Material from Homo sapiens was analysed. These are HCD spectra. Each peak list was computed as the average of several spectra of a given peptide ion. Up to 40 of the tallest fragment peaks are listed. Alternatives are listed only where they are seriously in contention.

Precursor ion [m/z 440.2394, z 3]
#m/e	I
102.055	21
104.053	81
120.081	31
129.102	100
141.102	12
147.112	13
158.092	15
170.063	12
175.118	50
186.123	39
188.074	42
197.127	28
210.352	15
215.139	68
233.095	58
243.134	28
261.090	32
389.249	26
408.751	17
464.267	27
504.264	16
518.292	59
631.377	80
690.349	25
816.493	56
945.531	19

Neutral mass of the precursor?
The m/z less the proton mass (1.00728), all multiplied by 3, is 1317.696 Da.

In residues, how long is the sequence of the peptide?
Number of residues: 11.

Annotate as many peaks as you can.
y1: 175.118
y3: 389.249
y4: 518.292
y5: 631.377
y7: 816.493
y7++: 408.751
y8: 945.531
b2: 261.090
y1-NH3: 158.092
y3-H2O++: 186.123
y8-H2O++: 464.267
a2: 233.095
internal TL-H2O: 197.127
internal TL: 215.139
internal EL: 243.134
imm E: 102.055
imm M: 104.053

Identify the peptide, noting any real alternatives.
#1 MELEGKLETLR (confident, 99%)